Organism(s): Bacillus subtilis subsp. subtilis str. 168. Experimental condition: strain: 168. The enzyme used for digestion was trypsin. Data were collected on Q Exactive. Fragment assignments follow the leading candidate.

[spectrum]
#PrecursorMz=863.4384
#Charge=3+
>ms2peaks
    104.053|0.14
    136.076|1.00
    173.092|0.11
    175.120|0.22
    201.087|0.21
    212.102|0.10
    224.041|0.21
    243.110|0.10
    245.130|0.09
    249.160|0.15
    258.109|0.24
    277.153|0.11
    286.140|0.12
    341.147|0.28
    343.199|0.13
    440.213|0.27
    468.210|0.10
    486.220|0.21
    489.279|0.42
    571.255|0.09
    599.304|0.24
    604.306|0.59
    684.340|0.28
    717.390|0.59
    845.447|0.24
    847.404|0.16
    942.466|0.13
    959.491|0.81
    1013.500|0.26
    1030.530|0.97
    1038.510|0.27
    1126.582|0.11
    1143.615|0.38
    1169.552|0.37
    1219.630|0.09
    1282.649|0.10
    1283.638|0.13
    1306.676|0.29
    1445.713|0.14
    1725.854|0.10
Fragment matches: y1 +R = 175.120 | y4 +SNI = 489.279 | y5 +D = 604.306 | y6 +I = 717.390 | y7 +Q = 845.447 | y8 +N = 959.491 | y9 +A = 1030.530 | y10 +I = 1143.615 | y11 +Y = 1306.676 | b2 +AE = 201.087 | b3 +G = 258.109 | b5 +LD = 486.220 | b6 +I = 599.304 | b10 = 1038.510 | b11 +M = 1169.552 | b13 +LY = 1445.713 | y8-NH3 = 942.466 | y9-NH3 = 1013.500 | y10-NH3 = 1126.582 | b5-H2O = 468.210 | b16-H2O = 1725.854 | a2 = 173.092 | internal PN = 212.102 | internal NQ = 243.110 | internal ML = 245.130 | internal LY-CO = 249.160 | internal LY = 277.153 | internal GLD = 286.140 | internal PNE = 341.147 | internal DIPN = 440.213 | internal PNEVM = 571.255 | internal PNEVML = 684.340 | imm M = 104.053 | imm Y = 136.076
Top candidate: AEGLDIPNEVMLYIANQIDSNIR
Match probability: 0.99
Elemental formula: C112H182N30O38S
Share of listed intensity explained: 92%
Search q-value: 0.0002
Protein match: Chromosomal replication initiator protein DnaA (dnaA, P05648)
Stretches of unproven order: A1-E2, L4-D5, P7-V10, S20-I22